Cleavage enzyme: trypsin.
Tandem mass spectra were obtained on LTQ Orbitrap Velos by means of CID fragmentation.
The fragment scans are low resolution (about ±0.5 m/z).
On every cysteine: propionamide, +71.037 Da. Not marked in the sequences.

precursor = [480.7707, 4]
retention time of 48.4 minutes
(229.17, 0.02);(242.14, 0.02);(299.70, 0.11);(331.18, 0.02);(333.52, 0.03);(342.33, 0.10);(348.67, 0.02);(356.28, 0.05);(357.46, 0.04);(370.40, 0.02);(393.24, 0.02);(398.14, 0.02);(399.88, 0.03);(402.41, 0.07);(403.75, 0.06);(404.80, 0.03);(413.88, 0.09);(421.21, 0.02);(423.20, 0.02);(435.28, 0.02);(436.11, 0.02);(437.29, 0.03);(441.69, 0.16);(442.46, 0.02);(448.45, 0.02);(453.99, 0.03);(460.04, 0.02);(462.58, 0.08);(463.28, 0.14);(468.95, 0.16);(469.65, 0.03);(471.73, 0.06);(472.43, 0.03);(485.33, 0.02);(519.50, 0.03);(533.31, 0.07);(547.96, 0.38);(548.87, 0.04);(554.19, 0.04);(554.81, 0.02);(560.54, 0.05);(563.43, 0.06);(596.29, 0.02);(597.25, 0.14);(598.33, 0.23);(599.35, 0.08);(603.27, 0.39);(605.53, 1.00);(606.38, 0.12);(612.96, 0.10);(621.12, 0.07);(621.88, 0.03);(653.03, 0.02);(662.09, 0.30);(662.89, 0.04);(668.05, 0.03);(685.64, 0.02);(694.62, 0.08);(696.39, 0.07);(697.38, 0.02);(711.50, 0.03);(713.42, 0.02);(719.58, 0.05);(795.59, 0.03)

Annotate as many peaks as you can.
331.18	y3
402.41	y4
533.31	y5
696.39	y6
462.58	y8++
547.96	y10++
605.53	y11++
662.09	y12++
441.69	y12+++
603.27	y16+++
598.33	b5
299.70	b5++
711.50	b6
413.88	b7++
612.96	b11++
694.62	b12++
463.28	b12+++
342.33	a3
599.35	b5 isotope
697.38	y6 isotope

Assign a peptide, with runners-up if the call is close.
IKQIDIDGNKVYMALAK (prob. 99%)